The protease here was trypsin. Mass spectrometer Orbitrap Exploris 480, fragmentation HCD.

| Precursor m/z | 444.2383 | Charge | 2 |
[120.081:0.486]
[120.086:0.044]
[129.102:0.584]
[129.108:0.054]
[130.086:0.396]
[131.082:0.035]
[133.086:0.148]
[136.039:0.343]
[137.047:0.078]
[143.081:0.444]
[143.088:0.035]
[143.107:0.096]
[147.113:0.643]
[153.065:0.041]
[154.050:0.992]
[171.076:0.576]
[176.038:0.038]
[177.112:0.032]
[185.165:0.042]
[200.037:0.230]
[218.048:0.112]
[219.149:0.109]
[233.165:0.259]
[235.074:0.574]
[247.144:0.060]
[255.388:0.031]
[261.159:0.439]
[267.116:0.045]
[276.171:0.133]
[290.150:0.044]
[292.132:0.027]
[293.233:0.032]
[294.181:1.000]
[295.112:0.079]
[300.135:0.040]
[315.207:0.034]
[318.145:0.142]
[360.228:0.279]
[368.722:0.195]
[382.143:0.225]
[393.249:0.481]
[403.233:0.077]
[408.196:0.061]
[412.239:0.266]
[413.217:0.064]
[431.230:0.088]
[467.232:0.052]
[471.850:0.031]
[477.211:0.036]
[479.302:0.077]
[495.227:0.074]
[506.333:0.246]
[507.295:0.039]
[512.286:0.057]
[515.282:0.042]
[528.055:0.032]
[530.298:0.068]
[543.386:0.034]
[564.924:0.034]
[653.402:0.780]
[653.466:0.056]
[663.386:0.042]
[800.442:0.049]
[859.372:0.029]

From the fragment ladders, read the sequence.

The precursor sits at m/z 444.2383 with charge 2+, so the neutral mass is 886.462 Da.

In the y series, reading runs from the C-terminus and begins at water plus a proton (19.018):
y1 147.113: +128.095 = K
y2 294.181: +147.068 = F
y3 393.249: +99.068 = V
y4 506.333: +113.084 = L/I
y5 653.402: +147.069 = F
y6 800.442: +147.040 = M(+15.99)
From the end of the y ladder to the whole peptide (MH+): 87.03 = S

b ions: N-terminus first, starting mass one proton (1.007):
b2 235.074: +234.067 = a gap (could be M(+15.99) + S, in either order)
b3 382.143: +147.069 = F
b4 495.227: +113.084 = L/I
Taking water and the last b ion from MH+ leaves 374.23 = a gap of unknown composition

The match is the peptide SM[Oxidation]FIVFK. Its calculated mass is 886.462 Da. Note that the steps do not separate L from I.

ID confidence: firm, 99%
Explained peaks: y1 (147.113), y2 (294.181), y3 (393.249), y4 (506.333), y5 (653.402), y6 (800.442), b2 (235.074), b3 (382.143), b4 (495.227), y1-H2O (129.102), y1-NH3 (130.086), y2-H2O (276.171), b2-CH4SO (171.076), b3-CH4SO (318.145), b4-CH4SO (431.230), b4-H2O (477.211), b5-CH4SO (530.298), a4 (467.232), prec-CH4SO^2 (412.239), VF-CO internal (219.149), FI-CO internal (233.165), VF internal (247.144), FI internal (261.159), M[Oxidation]F-CO internal (267.116), M[Oxidation]F internal (295.112), FIV internal (360.228), M[Oxidation]FI internal (408.196), FIVF internal (507.295), immonium F (120.081)